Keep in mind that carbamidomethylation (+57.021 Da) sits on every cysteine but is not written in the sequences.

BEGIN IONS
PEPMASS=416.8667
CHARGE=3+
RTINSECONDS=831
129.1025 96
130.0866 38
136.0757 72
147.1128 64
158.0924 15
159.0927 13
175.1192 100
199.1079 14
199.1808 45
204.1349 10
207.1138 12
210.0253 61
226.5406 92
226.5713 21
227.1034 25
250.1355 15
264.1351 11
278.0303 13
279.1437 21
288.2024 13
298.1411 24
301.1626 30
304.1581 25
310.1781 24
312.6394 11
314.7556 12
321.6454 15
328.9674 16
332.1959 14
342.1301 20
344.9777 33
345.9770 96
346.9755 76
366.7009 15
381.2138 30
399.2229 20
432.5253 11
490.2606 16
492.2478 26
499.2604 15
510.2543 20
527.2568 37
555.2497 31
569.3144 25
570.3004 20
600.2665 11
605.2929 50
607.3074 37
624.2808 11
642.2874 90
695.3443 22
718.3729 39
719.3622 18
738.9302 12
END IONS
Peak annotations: {"147.1128": "y(1) +K", "310.1781": "y(2) +Y", "381.2138": "y(3) +A", "510.2543": "y(4) +E", "607.3074": "y(5) +P", "304.1581": "y(5)(2+)", "301.1626": "b(3) +SGR", "527.2568": "b(5) +PE", "264.1351": "b(5)(2+)", "642.2874": "b(6) +D", "321.6454": "b(6)(2+)", "129.1025": "y(1)-H2O", "130.0866": "y(1)-NH3", "492.2478": "y(4)-H2O", "624.2808": "b(6)-H2O", "312.6394": "b(6)-H2O(2+)", "499.2604": "a(5)", "298.1411": "int(PEA)", "342.1301": "int(PED)", "136.0757": "imm Y"}
Proposed sequence: SGRPEDPEAYK (prob. 99%)
Elemental formula: C53H81N15O20
Share of listed intensity explained: 41%
Bonds covered: 7 of 10
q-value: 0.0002
Neutral mass: 1247.578 Da

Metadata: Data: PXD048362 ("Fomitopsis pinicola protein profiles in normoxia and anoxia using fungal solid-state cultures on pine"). Organism of origin: Fomitopsis pinicola. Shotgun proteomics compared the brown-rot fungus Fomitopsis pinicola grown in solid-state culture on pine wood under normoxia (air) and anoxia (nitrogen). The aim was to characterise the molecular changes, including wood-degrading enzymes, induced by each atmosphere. The peptides come from proteins digested with trypsin. Which instrument? Orbitrap Exploris 480.